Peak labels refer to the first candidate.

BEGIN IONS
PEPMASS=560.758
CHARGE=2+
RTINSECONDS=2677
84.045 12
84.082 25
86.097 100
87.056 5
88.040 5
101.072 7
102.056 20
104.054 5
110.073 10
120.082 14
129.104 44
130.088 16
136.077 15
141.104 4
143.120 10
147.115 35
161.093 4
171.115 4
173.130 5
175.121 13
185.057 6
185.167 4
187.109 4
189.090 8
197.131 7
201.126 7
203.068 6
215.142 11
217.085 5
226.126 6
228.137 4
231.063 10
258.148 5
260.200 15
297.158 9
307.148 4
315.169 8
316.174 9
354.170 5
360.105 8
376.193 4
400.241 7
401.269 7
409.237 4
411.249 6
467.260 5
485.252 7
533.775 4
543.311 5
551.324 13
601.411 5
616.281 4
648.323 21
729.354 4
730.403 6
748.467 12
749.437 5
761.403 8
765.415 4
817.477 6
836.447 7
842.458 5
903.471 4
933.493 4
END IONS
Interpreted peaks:
| m/z | ion |
|---|---|
| 86.10 | immonium L/I |
| 648.32 | y4+ |
| 102.06 | immonium E |
| 136.08 | immonium Y |
| 120.08 | immonium F |
| 175.12 | y1+ |
| 84.05 | immonium E-H2O |
| 231.06 | b2+ |
| 761.40 | y5+ |
| 360.11 | b3+ |
| 485.25 | y3+ |
| 203.07 | a2+ |
| 88.04 | a1+ |
Proposed peptide: DDEIYYFR [0.75]

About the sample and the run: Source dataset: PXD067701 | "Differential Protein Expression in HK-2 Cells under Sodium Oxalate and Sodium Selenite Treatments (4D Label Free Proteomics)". Organism of origin: Homo sapiens. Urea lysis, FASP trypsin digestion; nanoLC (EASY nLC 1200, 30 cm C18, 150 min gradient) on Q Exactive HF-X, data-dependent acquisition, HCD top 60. Recorded for this sample: strain: HK-2; material: cells. Protein digestion was performed with trypsin. Dissociation method: HCD.